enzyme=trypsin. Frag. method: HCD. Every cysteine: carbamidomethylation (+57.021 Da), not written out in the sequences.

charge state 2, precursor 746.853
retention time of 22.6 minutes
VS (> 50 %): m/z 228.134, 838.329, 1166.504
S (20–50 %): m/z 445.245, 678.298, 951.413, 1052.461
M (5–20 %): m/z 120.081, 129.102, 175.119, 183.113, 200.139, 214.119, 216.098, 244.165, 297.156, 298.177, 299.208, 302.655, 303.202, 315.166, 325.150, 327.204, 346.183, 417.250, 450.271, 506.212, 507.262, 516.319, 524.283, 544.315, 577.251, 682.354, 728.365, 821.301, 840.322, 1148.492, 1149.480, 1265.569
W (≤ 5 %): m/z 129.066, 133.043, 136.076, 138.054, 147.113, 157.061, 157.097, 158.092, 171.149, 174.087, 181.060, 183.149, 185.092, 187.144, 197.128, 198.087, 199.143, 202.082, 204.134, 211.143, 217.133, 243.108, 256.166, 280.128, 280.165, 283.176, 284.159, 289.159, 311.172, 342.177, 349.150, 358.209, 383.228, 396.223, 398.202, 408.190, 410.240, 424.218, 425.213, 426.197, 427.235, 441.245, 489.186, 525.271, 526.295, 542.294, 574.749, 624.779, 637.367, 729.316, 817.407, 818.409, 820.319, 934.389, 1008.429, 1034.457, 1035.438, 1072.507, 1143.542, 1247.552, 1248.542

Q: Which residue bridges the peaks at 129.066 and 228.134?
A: Peak-to-peak difference 99.068; matches valine (V), residue mass 99.068.

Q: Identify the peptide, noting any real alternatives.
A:
1. AGVVNTICTACGNR, confident, 99%

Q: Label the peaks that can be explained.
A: b_2 at 129.07 | int GV-CO at 129.10 | imm. C(cam) at 133.04 | int GV at 157.10 | y_1-NH3 at 158.09 | int VV-CO at 171.15 | y_1 at 175.12 | int NT-H2O at 198.09 | int VV at 199.14 | a_3 at 200.14 | int VN at 214.12 | int NT at 216.10 | b_3 at 228.13 | int GVV at 256.17 | y_2 at 289.16 | int VNT-H2O at 297.16 | a_4 at 299.21 | int VNT at 315.17 | b_4 at 327.20 | y_3 at 346.18 | b_5-NH3 at 424.22 | b_5 at 441.25 | y_4-NH3 at 489.19 | y_4 at 506.21 | b_6-H2O at 524.28 | b_6-NH3 at 525.27 | b_6 at 542.29 | y_10-H2O^2 at 574.75 | y_5 at 577.25 | y_11-NH3^2 at 624.78 | b_7-H2O at 637.37 | y_6 at 678.30 | y_7-H2O at 820.32 | y_7-NH3 at 821.30 | y_7 at 838.33 | y_8-NH3 at 934.39 | y_8 at 951.41 | y_9-H2O at 1034.46 | y_9-NH3 at 1035.44 | y_9 at 1052.46 | y_10-H2O at 1148.49 | y_10-NH3 at 1149.48 | y_10 at 1166.50 | y_11-H2O at 1247.55 | y_11-NH3 at 1248.54 | y_11 at 1265.57

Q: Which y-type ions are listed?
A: y1, y2, y3, y4, y5, y6, y7, y8, y9, y10 and y11.